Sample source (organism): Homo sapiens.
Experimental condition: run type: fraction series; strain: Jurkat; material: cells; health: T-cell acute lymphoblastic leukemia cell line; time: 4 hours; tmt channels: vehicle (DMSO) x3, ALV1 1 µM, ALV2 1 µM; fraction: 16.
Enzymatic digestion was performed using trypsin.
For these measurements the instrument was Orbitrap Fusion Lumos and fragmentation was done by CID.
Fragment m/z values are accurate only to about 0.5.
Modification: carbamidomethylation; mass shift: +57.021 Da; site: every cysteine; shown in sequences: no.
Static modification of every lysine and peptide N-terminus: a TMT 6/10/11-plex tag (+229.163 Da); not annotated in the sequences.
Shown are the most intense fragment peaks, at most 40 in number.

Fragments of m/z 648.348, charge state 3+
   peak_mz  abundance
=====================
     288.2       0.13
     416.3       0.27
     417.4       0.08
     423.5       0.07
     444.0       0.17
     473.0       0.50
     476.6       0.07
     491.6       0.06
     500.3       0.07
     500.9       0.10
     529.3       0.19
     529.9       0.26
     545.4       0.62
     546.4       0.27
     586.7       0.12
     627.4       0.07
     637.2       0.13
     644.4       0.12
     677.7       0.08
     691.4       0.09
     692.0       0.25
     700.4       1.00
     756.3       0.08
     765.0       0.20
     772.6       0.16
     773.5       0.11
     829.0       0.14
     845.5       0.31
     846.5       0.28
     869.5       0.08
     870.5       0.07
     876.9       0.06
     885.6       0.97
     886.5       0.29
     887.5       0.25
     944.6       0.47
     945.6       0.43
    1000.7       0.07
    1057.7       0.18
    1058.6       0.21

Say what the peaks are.
288.2: y2 +LR
416.3: y3 +Q
545.4: y4 +E
644.4: y5 +V
772.6: y6 +Q
444.0: y7^2 +N
500.3: y8^2 +L
845.5: b5
944.6: b6 +V
473.0: b6^2
1057.7: b7 +L
529.3: b7^2
586.7: b8^2 +N
700.4: b10^2 +QV
627.4: y5-NH3
869.5: y7-NH3
417.4: y3 M+1
546.4: y4 M+1

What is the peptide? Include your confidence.
VEEEEVLNQVEQLR
Assignment confidence: 0.99

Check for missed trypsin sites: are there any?
It has none.

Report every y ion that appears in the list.
y2, y3, y4, y5, y6, y7 and y8.